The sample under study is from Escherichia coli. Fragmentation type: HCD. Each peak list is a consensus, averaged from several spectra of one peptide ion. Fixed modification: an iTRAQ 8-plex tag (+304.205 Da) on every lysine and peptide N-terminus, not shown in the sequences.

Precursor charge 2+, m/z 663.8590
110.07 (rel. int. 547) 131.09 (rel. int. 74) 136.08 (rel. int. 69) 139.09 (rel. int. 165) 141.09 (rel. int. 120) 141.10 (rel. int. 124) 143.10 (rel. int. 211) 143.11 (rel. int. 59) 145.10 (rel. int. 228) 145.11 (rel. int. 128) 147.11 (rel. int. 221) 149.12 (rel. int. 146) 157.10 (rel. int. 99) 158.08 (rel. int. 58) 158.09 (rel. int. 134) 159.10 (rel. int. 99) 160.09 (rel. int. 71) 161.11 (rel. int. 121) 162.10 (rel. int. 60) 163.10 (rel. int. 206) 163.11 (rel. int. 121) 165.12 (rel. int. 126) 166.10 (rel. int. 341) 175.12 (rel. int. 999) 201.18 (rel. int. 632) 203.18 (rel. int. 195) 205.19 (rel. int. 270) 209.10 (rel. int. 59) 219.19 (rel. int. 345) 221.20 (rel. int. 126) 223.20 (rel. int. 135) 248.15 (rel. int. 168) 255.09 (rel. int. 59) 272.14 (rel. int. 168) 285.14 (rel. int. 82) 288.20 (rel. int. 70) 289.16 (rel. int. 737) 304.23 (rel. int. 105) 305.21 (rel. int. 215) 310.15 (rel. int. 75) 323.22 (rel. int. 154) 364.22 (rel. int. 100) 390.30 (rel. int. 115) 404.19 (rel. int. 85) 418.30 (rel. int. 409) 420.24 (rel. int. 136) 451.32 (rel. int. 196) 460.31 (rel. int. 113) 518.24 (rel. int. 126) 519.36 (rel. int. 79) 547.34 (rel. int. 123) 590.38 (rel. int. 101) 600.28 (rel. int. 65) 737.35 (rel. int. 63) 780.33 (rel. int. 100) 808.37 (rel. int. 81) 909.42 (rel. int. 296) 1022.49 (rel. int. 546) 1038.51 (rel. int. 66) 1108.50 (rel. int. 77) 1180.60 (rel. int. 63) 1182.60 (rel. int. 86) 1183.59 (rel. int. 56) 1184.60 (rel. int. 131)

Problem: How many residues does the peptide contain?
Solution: Length: 8 residues.

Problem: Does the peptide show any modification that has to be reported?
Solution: No.

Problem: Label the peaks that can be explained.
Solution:
y1 175.12
y4 600.28
y6 808.37
y7 909.42
b1 418.30
b3 590.38
b4++ 364.22
y1-NH3 158.09
y2-H2O 272.14
a1 390.30
internal TAH 310.15
H immonium 110.07
Y immonium 136.08
intact tag 305.21

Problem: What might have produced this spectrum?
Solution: LTAHFYDR, 99%